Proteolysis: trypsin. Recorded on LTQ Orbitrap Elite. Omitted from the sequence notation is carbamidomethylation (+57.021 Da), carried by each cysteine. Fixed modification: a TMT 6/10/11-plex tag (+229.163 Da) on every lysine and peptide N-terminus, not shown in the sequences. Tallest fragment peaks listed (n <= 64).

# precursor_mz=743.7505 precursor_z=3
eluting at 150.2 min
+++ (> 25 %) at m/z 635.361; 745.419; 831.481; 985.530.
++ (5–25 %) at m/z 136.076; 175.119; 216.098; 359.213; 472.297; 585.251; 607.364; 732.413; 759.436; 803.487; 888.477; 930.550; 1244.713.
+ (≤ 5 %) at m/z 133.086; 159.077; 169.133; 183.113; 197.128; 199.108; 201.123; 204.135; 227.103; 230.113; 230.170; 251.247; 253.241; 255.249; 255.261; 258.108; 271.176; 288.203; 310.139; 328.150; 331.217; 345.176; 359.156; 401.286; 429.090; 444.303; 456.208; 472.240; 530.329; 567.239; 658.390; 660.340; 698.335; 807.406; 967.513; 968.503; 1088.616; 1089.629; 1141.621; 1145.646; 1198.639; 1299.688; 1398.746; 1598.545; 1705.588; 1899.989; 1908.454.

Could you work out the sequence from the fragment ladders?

With a charge of 3+, the precursor at m/z 743.7505 amounts to 2228.230 Da as a neutral molecule.

y ions read from the C-terminal end; the starting point is water plus a proton (19.018):
y1 175.119: +156.101 = R
y2 288.203: +113.084 = L/I
y3 401.286: +113.083 = L/I
y4 530.329: +129.043 = E
y5 658.390: +128.061 = Q
y6 759.436: +101.046 = T
y7 888.477: +129.041 = E
y8 985.530: +97.053 = P
y? 1141.621: +156.091 = a gap consistent with R, or G + V
y? 1198.639: +57.018 = G
y? 1299.688: +101.049 = T
y? 1398.746: +99.058 = V
Spacing between the final y ion and MH+: 830.49 = a gap (residues unknown)

b ions read from the N-terminal end; the starting point is a proton (1.007):
b1 359.213: +358.206 = E with the terminal +229.16
b2 472.297: +113.084 = L/I
b3 635.361: +163.064 = Y
b4 732.413: +97.052 = P
b5 831.481: +99.068 = V
b6 930.550: +99.069 = V
b8 1088.616: +158.066 = a gap consistent with A + S, or G + T
b9 1145.646: +57.030 = G
b10 1244.713: +99.067 = V

matched_peptide = ELYPVVTGGVPETQELLR; calculated_mass = 2228.226 Da. Note that the steps do not separate L from I.

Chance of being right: 0.99
Assignments:
* 136.076 = imm Y
* 159.077 = TG internal
* 169.133 = PV-CO internal
* 175.119 = y1
* 183.113 = VT-H2O internal
* 197.128 = PV internal
* 199.108 = PE-CO internal
* 201.123 = VT internal
* 216.098 = TGG internal
* 227.103 = PE internal
* 230.113 = TQ internal
* 230.170 = whole tag
* 258.108 = QE internal
* 271.176 = y2-NH3
* 288.203 = y2
* 310.139 = PET-H2O internal
* 328.150 = PET internal
* 331.217 = a1
* 359.156 = ETQ internal
* 359.213 = b1
* 401.286 = y3
* 444.303 = a2
* 456.208 = PETQ internal
* 472.240 = TQEL internal
* 472.297 = b2
* 530.329 = y4
* 585.251 = PETQE internal
* 607.364 = a3
* 635.361 = b3
* 658.390 = y5
* 698.335 = PETQEL internal
* 732.413 = b4
* 759.436 = y6
* 803.487 = a5
* 831.481 = b5
* 888.477 = y7
* 930.550 = b6
* 967.513 = y8-H2O
* 968.503 = y8-NH3
* 985.530 = y8
* 1088.616 = b8
* 1089.629 = b8 13C
* 1141.621 = y10
* 1145.646 = b9
* 1198.639 = y11
* 1244.713 = b10
* 1299.688 = y12
* 1398.746 = y13